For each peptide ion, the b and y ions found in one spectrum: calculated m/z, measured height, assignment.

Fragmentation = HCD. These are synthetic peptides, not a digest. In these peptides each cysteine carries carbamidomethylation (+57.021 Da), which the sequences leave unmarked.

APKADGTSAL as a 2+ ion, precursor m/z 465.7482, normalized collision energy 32
132.102 100.0% "y1"
169.097 13.0% "b2"
203.139 47.0% "y2"
290.171 4.0% "y3"
297.192 12.0% "b3"
364.682 6.0% "b8^2+"
368.229 15.0% "b4"
430.230 5.0% "y9^2+"
483.256 11.0% "b5"
540.278 10.0% "b6"
563.267 2.0% "y6"
634.304 2.0% "y7"
641.325 25.0% "b7"
728.357 73.0% "b8"
762.399 11.0% "y8"
799.394 48.0% "b9"
859.452 7.0% "y9"

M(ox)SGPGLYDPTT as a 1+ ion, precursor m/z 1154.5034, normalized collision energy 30
221.113 13.0% "y2"
235.075 37.0% "b2"
292.096 12.0% "b3"
318.166 100.0% "y3"
433.193 31.0% "y4"
446.170 21.0% "b5"
559.254 89.0% "b6"
596.256 16.0% "y5"
722.318 70.0% "b7"
837.345 90.0% "b8"
863.415 74.0% "y8"
920.436 33.0% "y9"
1035.445 12.0% "b10"

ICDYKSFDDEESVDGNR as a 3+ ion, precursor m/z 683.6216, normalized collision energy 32
175.119 13.0% "y1"
274.122 32.0% "b2"
280.643 2.0% "y5^2+"
289.162 2.0% "y2"
324.159 1.0% "y6^2+"
346.183 76.0% "y3"
389.149 13.0% "b3"
461.210 87.0% "y4"
515.221 2.0% "b8^2+"
552.212 6.0% "b4"
560.279 42.0% "y5"
572.734 10.0% "b9^2+"
637.256 8.0% "b10^2+"
647.311 100.0% "y6"
680.307 2.0% "b5"
701.777 5.0% "b11^2+"
749.326 14.0% "y13^2+"
767.339 3.0% "b6"
776.353 47.0% "y7"
830.858 18.0% "y14^2+"
888.371 27.0% "y15^2+"
905.396 14.0% "y8"
968.387 39.0% "y16^2+"
1020.423 13.0% "y9"
1029.435 5.0% "b8"
1135.450 12.0% "y10"
1144.462 8.0% "b9"
1273.504 7.0% "b10"
1282.518 8.0% "y11"
1369.550 22.0% "y12"

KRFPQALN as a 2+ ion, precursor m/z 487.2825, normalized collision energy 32
133.061 82.0% "y1"
246.145 25.0% "y2"
285.203 9.0% "b2"
329.195 14.0% "b5^2+"
364.714 53.0% "b6^2+"
421.256 38.0% "b7^2+"
432.272 10.0% "b3"
529.325 10.0% "b4"
542.293 9.0% "y5"
657.383 49.0% "b5"
728.420 100.0% "b6"
841.504 37.0% "b7"
845.463 11.0% "y7"

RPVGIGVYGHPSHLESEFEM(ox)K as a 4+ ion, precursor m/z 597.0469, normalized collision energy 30
147.113 17.5% "y1"
290.682 6.3% "b6^2+"
294.148 27.0% "y2"
340.216 3.2% "b7^2+"
410.251 36.5% "b4"
423.191 4.8% "y3"
453.242 19.0% "b13^3+"
490.937 4.8% "b14^3+"
496.226 6.3% "y12^3+"
515.233 4.8% "y13^3+"
518.788 28.6% "b10^2+"
523.335 15.9% "b5"
533.951 34.9% "b15^3+"
562.962 12.7% "b16^3+"
569.587 11.1% "y14^3+"
570.259 30.2% "y4"
580.357 100.0% "b6"
583.263 14.3% "y9^2+"
605.976 12.7% "b17^3+"
610.830 15.9% "b12^2+"
621.617 4.8% "y16^3+"
654.999 3.2% "b18^3+"
675.306 54.0% "y11^2+"
679.360 30.2% "b13^2+"
679.425 44.4% "b7"
698.013 6.3% "b19^3+"
743.835 11.1% "y12^2+"
747.025 6.3% "b20^3+"
772.346 23.8% "y13^2+"
786.334 39.7% "y6"
800.423 6.3% "b15^2+"
842.488 11.1% "b8"
853.878 27.0% "y14^2+"
899.510 33.3% "b9"
908.460 22.2% "b17^2+"
915.376 28.6% "y7"
931.923 4.8% "y16^2+"
1028.460 11.1% "y8"
1036.569 14.3% "b10"
1046.516 4.8% "b19^2+"
1349.604 11.1% "y11"

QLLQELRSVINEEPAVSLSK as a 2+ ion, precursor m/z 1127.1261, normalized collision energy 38
147.113 43.0% "y1"
234.145 100.0% "y2"
242.150 42.0% "b2"
347.229 33.0% "y3"
355.234 21.0% "b3"
434.261 78.0% "y4"
533.329 22.0% "y5"
701.419 54.0% "y7"
1067.621 19.0% "b9"
1180.705 31.0% "b10"
1294.748 7.0% "b11"
1423.790 21.0% "b12"
1552.833 32.0% "b13"

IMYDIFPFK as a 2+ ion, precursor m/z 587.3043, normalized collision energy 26
147.113 2.0% "y1"
245.132 25.0% "b2"
294.181 1.0% "y2"
391.234 22.0% "y3"
408.195 1.0% "b3"
465.242 3.0% "y7^2+"
523.222 3.0% "b4"
530.762 3.0% "y8^2+"
538.302 9.0% "y4"
636.306 1.0% "b5"
651.386 10.0% "y5"
766.413 17.0% "y6"
783.375 1.0% "b6"
929.477 100.0% "y7"
1060.517 23.0% "y8"

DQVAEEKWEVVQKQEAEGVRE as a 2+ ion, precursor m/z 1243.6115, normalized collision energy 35
244.093 100.0% "b2"
304.162 7.0% "y2"
343.161 60.0% "b3"
414.198 28.0% "b4"
460.251 35.0% "y4"
543.241 17.0% "b5"
589.294 11.0% "y5"
660.331 29.0% "y6"
672.284 10.0% "b6"
789.374 18.0% "y7"
800.378 3.0% "b7"
843.926 6.0% "y14^2+"
907.973 19.0% "y15^2+"
917.432 29.0% "y8"
972.495 10.0% "y16^2+"
986.458 17.0% "b8"
1037.016 5.0% "y17^2+"
1045.527 29.0% "y9"
1072.535 11.0% "y18^2+"
1115.500 12.0% "b9"
1122.069 6.0% "y19^2+"
1173.586 36.0% "y10"
1186.098 7.0% "y20^2+"
1214.569 7.0% "b10"
1272.654 32.0% "y11"
1313.637 4.0% "b11"
1371.723 21.0% "y12"
1500.765 14.0% "y13"
1686.845 3.0% "y14"

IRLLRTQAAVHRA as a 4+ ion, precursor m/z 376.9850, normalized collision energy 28
192.111 25.0% "y3^2+"
241.645 9.0% "y4^2+"
246.156 9.0% "y2"
270.192 2.0% "b2"
277.164 1.0% "y5^2+"
294.527 3.0% "b7^3+"
312.682 1.0% "y6^2+"
326.734 4.0% "b5^2+"
376.712 7.0% "y7^2+"
383.215 100.0% "y3"
441.288 62.0% "b7^2+"
464.616 1.0% "y12^3+"
476.806 76.0% "b8^2+"
482.283 46.0% "y4"
496.361 1.0% "b4"
512.325 92.0% "b9^2+"
553.320 11.0% "y5"
561.859 13.0% "b10^2+"
624.358 3.0% "y6"

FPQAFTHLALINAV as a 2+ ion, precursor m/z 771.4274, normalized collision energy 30
118.086 3.0% "y1"
189.123 14.0% "y2"
245.128 11.0% "b2"
303.166 18.0% "y3"
373.187 7.0% "b3"
415.203 9.0% "b7^2+"
416.250 4.0% "y4"
444.224 11.0% "b4"
471.745 25.0% "b8^2+"
507.264 100.0% "b9^2+"
529.334 2.0% "y5"
549.819 20.0% "y10^2+"
563.806 72.0% "b10^2+"
591.293 3.0% "b5"
620.348 13.0% "b11^2+"
677.369 29.0% "b12^2+"
712.888 14.0% "b13^2+"
829.399 11.0% "b7"
942.483 16.0% "b8"
1013.520 40.0% "b9"
1098.631 6.0% "y10"
1126.604 45.0% "b10"
1169.668 4.0% "y11"
1239.688 28.0% "b11"
1297.726 3.0% "y12"
1353.731 4.0% "b12"

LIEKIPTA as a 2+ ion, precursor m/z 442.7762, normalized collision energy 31
191.103 12.0% "y2"
227.175 15.0% "b2"
288.155 100.0% "y3"
401.239 14.0% "y4"
484.313 35.0% "b4"
529.334 8.0% "y5"
597.397 10.0% "b5"
658.377 21.0% "y6"

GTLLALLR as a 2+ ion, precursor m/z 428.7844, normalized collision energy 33
159.076 7.0% "b2"
175.119 16.0% "y1"
272.160 4.0% "b3"
288.203 8.0% "y2"
401.287 21.0% "y3"
472.324 100.0% "y4"
585.408 86.0% "y5"
698.492 31.0% "y6"

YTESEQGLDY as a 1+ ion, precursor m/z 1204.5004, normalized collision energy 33
182.081 15.1% "y1"
265.118 100.0% "b2"
297.108 89.1% "y2"
394.161 50.7% "b3"
467.214 5.5% "y4"
481.193 52.1% "b4"
595.272 27.4% "y5"
610.235 30.1% "b5"
738.294 13.7% "b6"
795.316 32.9% "b7"
908.400 5.5% "b8"
1023.427 4.1% "b9"